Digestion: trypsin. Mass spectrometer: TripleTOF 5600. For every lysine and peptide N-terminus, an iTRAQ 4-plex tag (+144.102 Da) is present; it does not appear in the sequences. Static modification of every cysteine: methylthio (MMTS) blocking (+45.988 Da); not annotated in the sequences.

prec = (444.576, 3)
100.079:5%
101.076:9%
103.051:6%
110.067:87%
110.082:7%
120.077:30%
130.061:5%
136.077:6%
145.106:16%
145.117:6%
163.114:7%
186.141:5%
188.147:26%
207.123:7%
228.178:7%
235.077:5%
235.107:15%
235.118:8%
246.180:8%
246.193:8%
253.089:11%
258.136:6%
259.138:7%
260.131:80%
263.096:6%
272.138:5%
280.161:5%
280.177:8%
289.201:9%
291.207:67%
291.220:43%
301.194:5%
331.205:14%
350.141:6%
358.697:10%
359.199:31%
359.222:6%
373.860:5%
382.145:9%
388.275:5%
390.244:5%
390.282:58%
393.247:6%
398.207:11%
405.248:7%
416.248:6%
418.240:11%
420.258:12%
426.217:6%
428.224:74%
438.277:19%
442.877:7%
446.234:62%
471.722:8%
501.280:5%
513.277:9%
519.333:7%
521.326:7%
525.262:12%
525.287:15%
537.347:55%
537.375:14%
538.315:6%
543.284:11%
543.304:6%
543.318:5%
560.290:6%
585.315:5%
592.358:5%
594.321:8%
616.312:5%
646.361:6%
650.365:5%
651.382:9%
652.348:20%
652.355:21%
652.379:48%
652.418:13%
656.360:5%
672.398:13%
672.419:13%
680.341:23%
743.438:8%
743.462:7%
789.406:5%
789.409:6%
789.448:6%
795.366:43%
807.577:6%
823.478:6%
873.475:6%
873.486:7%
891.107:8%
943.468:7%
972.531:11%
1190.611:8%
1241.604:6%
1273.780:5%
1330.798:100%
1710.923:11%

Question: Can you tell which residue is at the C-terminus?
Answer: K = lysine.

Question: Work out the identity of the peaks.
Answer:
* 120.077 = imm. F
* 145.106 = tag ion
* 260.131 = b1
* 291.220 = y1
* 331.205 = a2
* 350.141 = int(PHD)
* 359.199 = b2
* 390.282 = y2
* 418.240 = a3
* 428.224 = b3-H2O
* 446.234 = b3
* 471.722 = b7^2
* 525.287 = b4-H2O
* 537.347 = y3
* 543.284 = b4
* 652.348 = a5
* 652.379 = y4
* 680.341 = b5
* 789.448 = y5
* 795.366 = b6

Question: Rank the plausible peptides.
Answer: DVSPHDFVK
Reliability: confident

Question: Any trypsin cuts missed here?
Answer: Count: 0.

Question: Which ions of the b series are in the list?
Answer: b1, b2, b3, b4, b5, b6 and b7.